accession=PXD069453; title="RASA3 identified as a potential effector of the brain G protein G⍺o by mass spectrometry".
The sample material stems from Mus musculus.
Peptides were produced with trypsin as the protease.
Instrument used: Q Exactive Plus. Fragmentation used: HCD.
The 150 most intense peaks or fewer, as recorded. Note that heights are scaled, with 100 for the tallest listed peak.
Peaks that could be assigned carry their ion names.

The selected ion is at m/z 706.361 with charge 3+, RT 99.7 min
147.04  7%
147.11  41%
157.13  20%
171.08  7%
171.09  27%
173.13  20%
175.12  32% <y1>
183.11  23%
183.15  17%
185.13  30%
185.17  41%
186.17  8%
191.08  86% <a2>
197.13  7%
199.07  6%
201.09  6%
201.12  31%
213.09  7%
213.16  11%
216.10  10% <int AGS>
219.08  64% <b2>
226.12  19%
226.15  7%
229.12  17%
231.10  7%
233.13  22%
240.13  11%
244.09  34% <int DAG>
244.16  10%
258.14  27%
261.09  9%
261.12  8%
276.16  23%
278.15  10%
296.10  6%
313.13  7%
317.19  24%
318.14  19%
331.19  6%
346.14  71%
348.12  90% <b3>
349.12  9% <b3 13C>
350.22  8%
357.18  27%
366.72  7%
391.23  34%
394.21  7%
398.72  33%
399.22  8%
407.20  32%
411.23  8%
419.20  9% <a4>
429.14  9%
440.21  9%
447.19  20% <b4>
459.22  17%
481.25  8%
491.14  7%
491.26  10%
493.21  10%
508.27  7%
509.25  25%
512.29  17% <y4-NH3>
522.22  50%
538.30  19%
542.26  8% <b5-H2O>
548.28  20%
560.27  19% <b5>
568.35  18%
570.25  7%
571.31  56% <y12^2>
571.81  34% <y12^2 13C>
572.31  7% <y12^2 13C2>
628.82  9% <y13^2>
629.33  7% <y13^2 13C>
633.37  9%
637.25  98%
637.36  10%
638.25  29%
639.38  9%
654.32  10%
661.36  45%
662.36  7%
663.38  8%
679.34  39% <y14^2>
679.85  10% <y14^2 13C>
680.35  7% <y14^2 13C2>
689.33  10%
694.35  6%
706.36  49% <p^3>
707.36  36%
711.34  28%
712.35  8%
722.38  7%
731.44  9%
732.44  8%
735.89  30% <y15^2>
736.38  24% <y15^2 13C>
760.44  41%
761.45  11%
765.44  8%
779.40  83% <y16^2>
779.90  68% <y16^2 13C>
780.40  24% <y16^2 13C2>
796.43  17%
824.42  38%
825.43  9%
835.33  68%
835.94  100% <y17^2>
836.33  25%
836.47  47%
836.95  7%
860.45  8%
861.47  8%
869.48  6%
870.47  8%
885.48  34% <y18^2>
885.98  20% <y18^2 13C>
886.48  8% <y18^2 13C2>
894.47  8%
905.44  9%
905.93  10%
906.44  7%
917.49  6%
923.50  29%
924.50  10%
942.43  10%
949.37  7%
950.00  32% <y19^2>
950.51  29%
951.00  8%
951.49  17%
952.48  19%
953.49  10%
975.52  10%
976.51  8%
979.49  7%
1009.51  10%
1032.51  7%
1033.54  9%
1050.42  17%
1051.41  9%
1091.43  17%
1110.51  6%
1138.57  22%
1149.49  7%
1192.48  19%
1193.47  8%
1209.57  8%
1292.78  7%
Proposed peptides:
1) SMEVLSITDAGSGGSPVPTRR (good)
PTMs: none
Calculated mass: 2116.0583 Da
Intensity explained: 34%